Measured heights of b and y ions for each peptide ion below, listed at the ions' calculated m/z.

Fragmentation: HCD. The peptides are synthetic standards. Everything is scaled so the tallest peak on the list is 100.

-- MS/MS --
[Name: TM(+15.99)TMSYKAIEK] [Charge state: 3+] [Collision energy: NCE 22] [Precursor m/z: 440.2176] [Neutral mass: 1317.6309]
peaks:
(147.113,10) [y1]
(249.090,11) [b2]
(276.155,3) [y2]
(294.689,2) [y5++]
(350.138,3) [b3]
(376.221,2) [y6++]
(389.239,2) [y3]
(419.737,9) [y7++]
(460.277,11) [y4]
(465.707,3) [b8++]
(485.257,12) [y8++]
(522.249,3) [b9++]
(535.781,100) [y9++]
(586.770,4) [b10++]
(588.372,3) [y5]
(609.299,37) [y10++]
(751.435,2) [y6]
(838.467,8) [y7]
(930.406,2) [b8]
(969.507,1) [y8]

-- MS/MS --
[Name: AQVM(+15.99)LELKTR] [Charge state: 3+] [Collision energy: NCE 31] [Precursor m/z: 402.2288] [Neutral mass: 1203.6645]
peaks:
(175.119,16) [y1]
(200.103,38) [b2]
(202.634,2) [y3++]
(259.176,18) [y4++]
(276.167,31) [y2]
(299.171,3) [b3]
(323.698,5) [y5++]
(380.240,20) [y6++]
(404.262,39) [y3]
(453.758,52) [y7++]
(503.292,34) [y8++]
(517.346,69) [y4]
(646.388,71) [y5]
(759.472,100) [y6]
(906.508,10) [y7]

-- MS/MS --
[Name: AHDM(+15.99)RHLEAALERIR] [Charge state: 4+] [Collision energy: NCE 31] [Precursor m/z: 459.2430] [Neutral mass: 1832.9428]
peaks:
(175.119,28) [y1]
(209.103,67) [b2]
(222.656,14) [y3++]
(288.203,5) [y2]
(314.137,4) [b5++]
(324.130,26) [b3]
(379.238,2) [y6++]
(382.666,7) [b6++]
(403.235,19) [y10+++]
(414.756,25) [y7++]
(479.277,32) [y8++]
(503.730,7) [b8++]
(504.281,75) [y12+++]
(535.819,25) [y9++]
(539.248,9) [b9++]
(542.623,100) [y13+++]
(574.767,7) [b10++]
(588.309,12) [y14+++]
(604.349,18) [y10++]

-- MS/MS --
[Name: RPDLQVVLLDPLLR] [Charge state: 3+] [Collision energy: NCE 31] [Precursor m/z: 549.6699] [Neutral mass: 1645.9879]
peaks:
(175.119,6) [y1]
(249.674,10) [y4++]
(254.161,2) [b2]
(288.203,2) [y2]
(305.669,14) [b5++]
(307.187,1) [y5++]
(355.203,18) [b6++]
(369.188,5) [b3]
(401.287,2) [y3]
(404.737,17) [b7++]
(461.279,5) [b8++]
(482.272,7) [b4]
(498.340,100) [y4]
(610.331,45) [b5]
(613.367,39) [y5]
(709.399,72) [b6]
(726.451,43) [y6]
(808.468,43) [b7]
(839.535,43) [y7]
(921.552,18) [b8]
(938.603,11) [y8]
(1037.672,2) [y9]
(1149.663,2) [b10]

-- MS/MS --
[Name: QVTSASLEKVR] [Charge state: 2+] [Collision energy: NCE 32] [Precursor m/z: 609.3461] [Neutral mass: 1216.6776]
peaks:
(175.119,14) [y1]
(228.134,19) [b2]
(274.187,6) [y2]
(329.182,5) [b3]
(366.224,6) [y6++]
(401.743,6) [y7++]
(402.282,12) [y3]
(445.259,11) [y8++]
(495.783,17) [y9++]
(531.325,13) [y4]
(545.317,4) [y10++]
(644.409,13) [y5]
(731.441,42) [y6]
(802.478,24) [y7]
(889.510,35) [y8]
(990.558,100) [y9]
(1089.626,4) [y10]

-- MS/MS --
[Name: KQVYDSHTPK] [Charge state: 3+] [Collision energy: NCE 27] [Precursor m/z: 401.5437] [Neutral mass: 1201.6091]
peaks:
(147.113,36) [y1]
(241.640,21) [y4++]
(244.166,40) [y2]
(257.161,33) [b2]
(285.156,33) [y5++]
(342.669,19) [y6++]
(345.213,32) [y3]
(356.229,20) [b3]
(424.201,36) [y7++]
(429.709,70) [b7++]
(473.735,100) [y8++]
(480.233,23) [b8++]
(482.272,31) [y4]
(519.293,4) [b4]
(528.759,47) [b9++]
(537.764,48) [y9++]
(569.304,32) [y5]
(634.320,16) [b5]
(684.331,21) [y6]
(721.352,6) [b6]
(847.394,34) [y7]

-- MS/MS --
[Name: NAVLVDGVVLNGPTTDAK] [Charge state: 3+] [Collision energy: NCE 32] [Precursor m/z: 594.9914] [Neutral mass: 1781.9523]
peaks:
(147.113,23) [y1]
(186.087,66) [b2]
(218.150,40) [y2]
(285.156,100) [b3]
(316.666,6) [y6++]
(333.177,3) [y3]
(398.240,26) [b4]
(434.225,3) [y4]
(497.308,11) [b5]
(586.320,6) [y12++]
(612.335,6) [b6]
(632.325,20) [y6]
(669.357,26) [b7]
(689.346,26) [y7]
(768.425,34) [b8]
(803.389,31) [y8]
(867.493,14) [b9]
(916.473,23) [y9]
(1015.542,14) [y10]
(1286.659,6) [y13]

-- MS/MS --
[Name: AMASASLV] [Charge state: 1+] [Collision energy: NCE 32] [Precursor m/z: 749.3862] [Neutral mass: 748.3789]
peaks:
(118.086,3) [y1]
(203.085,100) [b2]
(231.170,28) [y2]
(274.122,71) [b3]
(318.202,10) [y3]
(361.154,59) [b4]
(389.239,6) [y4]
(432.191,25) [b5]
(476.271,4) [y5]
(519.223,32) [b6]
(632.307,7) [b7]

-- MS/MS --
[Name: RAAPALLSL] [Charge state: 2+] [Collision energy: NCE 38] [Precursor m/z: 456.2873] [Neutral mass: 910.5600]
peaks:
(132.102,26) [y1]
(219.134,42) [y2]
(228.146,1) [b2]
(299.183,6) [b3]
(467.272,61) [b5]
(580.357,100) [b6]
(693.441,17) [b7]
(780.473,3) [b8]

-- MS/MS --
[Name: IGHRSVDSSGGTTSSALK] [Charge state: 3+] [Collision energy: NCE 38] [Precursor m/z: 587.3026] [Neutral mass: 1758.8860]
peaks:
(147.113,69) [y1]
(171.113,11) [b2]
(232.640,4) [b4++]
(260.197,48) [y2]
(276.156,8) [b5++]
(308.172,10) [b3]
(325.690,8) [b6++]
(331.234,28) [y3]
(383.204,51) [b7++]
(418.266,41) [y4]
(426.720,30) [b8++]
(464.273,14) [b4]
(470.236,7) [b9++]
(498.746,11) [b10++]
(505.298,62) [y5]
(527.257,21) [b11++]
(551.305,15) [b5]
(555.767,7) [y12++]
(577.781,16) [b12++]
(605.302,4) [y13++]
(606.346,65) [y6]
(628.305,5) [b13++]
(650.373,16) [b6]
(707.393,24) [y7]
(715.337,4) [b15++]
(726.868,7) [y15++]
(764.415,45) [y8]
(765.400,100) [b7]
(795.398,6) [y16++]
(807.398,4) [b17++]
(821.436,71) [y9]
(823.908,28) [y17++]
(852.432,14) [b8]
(908.468,21) [y10]
(939.464,9) [b9]
(995.500,18) [y11]
(996.486,17) [b10]
(1053.507,18) [b11]
(1110.527,9) [y12]
(1154.555,4) [b12]

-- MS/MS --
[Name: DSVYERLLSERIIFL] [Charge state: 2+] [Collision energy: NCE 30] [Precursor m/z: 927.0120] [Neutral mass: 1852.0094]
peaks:
(203.066,3) [b2]
(279.170,17) [y2]
(302.135,5) [b3]
(392.254,2) [y3]
(465.198,2) [b4]
(594.241,2) [b5]
(630.395,22) [y10++]
(661.440,11) [y5]
(674.846,15) [b11++]
(694.917,2) [y11++]
(731.388,5) [b12++]
(750.342,5) [b6]
(776.448,1) [y12++]
(787.930,8) [b13++]
(790.482,3) [y6]
(825.983,2) [y13++]
(861.465,11) [b14++]
(863.426,2) [b7]
(869.499,100) [y14++]
(877.514,9) [y7]
(976.510,6) [b8]
(990.598,8) [y8]
(1063.542,2) [b9]
(1103.682,7) [y9]
(1192.584,6) [b10]

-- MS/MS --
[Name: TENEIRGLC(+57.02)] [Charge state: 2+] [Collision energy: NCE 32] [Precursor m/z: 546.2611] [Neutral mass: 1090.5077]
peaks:
(231.098,30) [b2]
(292.133,30) [y2]
(345.140,2) [b3]
(400.698,2) [b7++]
(618.339,8) [y5]
(747.382,12) [y6]
(800.390,38) [b7]
(861.425,100) [y7]
(990.467,11) [y8]